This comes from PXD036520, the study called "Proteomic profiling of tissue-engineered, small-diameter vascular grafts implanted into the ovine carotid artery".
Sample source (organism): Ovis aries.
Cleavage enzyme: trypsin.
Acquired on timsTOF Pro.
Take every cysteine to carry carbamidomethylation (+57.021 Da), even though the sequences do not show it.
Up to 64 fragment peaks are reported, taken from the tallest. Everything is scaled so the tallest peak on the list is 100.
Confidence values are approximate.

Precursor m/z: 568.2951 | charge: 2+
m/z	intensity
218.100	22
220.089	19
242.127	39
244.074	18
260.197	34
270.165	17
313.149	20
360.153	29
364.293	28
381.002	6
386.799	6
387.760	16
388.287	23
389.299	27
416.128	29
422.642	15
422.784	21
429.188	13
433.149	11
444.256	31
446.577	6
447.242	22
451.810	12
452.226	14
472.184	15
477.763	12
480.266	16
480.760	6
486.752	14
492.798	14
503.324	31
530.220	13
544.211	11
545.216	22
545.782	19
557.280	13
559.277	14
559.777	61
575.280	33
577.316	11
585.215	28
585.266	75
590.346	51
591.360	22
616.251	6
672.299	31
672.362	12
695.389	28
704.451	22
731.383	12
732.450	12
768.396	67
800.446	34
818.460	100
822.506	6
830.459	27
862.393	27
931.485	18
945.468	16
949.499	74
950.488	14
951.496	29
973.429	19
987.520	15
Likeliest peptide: WMDISDKLK, 0.99
Calculated mass: 1134.5743 Da
Precursor error: +1.2 ppm
Matched intensity: 29%
Cleavages seen: 7 of 8
Neutral mass: 1134.576 Da
Residues the ladder does not order: L8-K9
Interpreted peaks:
218.100	22	n/a
220.089	19	n/a
242.127	39	n/a
244.074	18	n/a
260.197	34	y2
270.165	17	n/a
313.149	20	n/a
360.153	29	n/a
364.293	28	n/a
381.002	6	n/a
386.799	6	n/a
387.760	16	n/a
388.287	23	y3
389.299	27	n/a
416.128	29	n/a
422.642	15	n/a
422.784	21	n/a
429.188	13	n/a
433.149	11	b3
444.256	31	n/a
446.577	6	n/a
447.242	22	n/a
451.810	12	n/a
452.226	14	n/a
472.184	15	n/a
477.763	12	n/a
480.266	16	n/a
480.760	6	n/a
486.752	14	n/a
492.798	14	n/a
503.324	31	y4
530.220	13	n/a
544.211	11	n/a
545.216	22	n/a
545.782	19	n/a
557.280	13	n/a
559.277	14	n/a
559.777	61	precursor-17^2+
575.280	33	n/a
577.316	11	n/a
585.215	28	n/a
585.266	75	n/a
590.346	51	y5
591.360	22	n/a
616.251	6	n/a
672.299	31	n/a
672.362	12	n/a
695.389	28	n/a
704.451	22	n/a
731.383	12	n/a
732.450	12	n/a
768.396	67	n/a
800.446	34	y7-18
818.460	100	y7
822.506	6	n/a
830.459	27	n/a
862.393	27	n/a
931.485	18	y8-18
945.468	16	n/a
949.499	74	y8
950.488	14	n/a
951.496	29	n/a
973.429	19	n/a
987.520	15	n/a